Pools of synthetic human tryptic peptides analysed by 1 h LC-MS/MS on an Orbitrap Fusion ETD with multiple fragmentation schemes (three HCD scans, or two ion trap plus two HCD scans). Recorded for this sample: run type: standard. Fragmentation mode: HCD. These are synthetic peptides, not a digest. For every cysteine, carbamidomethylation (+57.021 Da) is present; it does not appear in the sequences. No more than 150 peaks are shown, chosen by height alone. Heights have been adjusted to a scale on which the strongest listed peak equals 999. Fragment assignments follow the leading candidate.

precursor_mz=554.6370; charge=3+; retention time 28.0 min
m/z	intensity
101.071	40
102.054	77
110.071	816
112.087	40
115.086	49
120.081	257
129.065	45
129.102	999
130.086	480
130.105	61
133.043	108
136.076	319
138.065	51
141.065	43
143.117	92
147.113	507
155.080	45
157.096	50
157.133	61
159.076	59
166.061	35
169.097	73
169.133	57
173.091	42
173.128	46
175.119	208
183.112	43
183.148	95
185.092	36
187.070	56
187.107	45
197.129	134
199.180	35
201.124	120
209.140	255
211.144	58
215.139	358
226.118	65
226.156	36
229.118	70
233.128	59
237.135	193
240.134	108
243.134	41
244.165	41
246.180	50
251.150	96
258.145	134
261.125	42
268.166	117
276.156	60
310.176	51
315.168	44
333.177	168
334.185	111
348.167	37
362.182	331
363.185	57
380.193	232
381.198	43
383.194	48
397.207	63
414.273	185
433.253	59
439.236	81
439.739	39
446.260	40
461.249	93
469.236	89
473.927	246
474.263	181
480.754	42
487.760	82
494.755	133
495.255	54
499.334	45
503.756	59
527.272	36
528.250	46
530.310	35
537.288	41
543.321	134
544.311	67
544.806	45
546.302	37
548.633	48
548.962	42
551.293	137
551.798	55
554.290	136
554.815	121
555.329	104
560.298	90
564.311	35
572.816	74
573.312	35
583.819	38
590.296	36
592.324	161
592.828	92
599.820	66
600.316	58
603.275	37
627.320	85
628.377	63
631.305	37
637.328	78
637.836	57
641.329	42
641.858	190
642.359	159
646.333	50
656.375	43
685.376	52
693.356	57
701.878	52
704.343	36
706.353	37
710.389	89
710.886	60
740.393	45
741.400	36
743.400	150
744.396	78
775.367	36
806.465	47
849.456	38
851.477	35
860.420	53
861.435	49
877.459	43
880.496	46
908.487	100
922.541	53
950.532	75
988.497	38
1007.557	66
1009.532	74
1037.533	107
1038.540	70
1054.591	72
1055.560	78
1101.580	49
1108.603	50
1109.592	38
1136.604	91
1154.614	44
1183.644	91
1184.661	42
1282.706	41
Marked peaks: y1 +K (147.113), y2 +E (276.156), y3 +G (333.177), y4 +L (446.260), y9 (1054.591), y10 +E (1183.644), y10++ (592.324), y11 +V (1282.706), y11++ (641.858), y12++ +H (710.389), y12+++ (473.927), b2 +EL (243.134), b3 +H (380.193), b4++ +V (240.134), b8++ (503.756), b9++ +L (560.298), y1-H2O (129.102), y1-NH3 (130.086), y2-H2O (258.145), y3-H2O (315.168), y8-H2O (922.541), y12-NH3++ (701.878), b3-H2O (362.182), b4-H2O (461.249), b5-H2O (590.296), b8-H2O (988.497), b8-H2O++ (494.755), b9-H2O (1101.580), b9-H2O++ (551.293), b10-H2O++ (599.820), a1 (102.054), a2 (215.139), p-H2O+++ (548.633), int GE-CO (159.076), int LP-CO (183.148), int GE (187.070), int VE-CO (201.124), int HV-CO (209.140), int LP (211.144), int VE (229.118), int HV (237.135), int LH (251.150), int PLG (268.166), int PLGE (397.207), int ENQR (528.250), imm. Q (101.071), imm. H (110.071), imm. R-NH3 (112.087), y1-H2O 13C (130.105), b3-H2O 13C (363.185), b3 13C (381.198), y12+++ 13C (474.263), b8-H2O++ 13C (495.255), p-H2O+++ 13C (548.962), b9-H2O++ 13C (551.798), y10++ 13C (592.828), y11++ 13C (642.359), y12++ 13C (710.886)
ID: ELHVENQRLPLGEK [confident, 99%]
Calculated mass: 1660.8897 Da
Mass error: -0.3 ppm
Share of listed intensity explained: 57%
Neutral mass: 1660.889 Da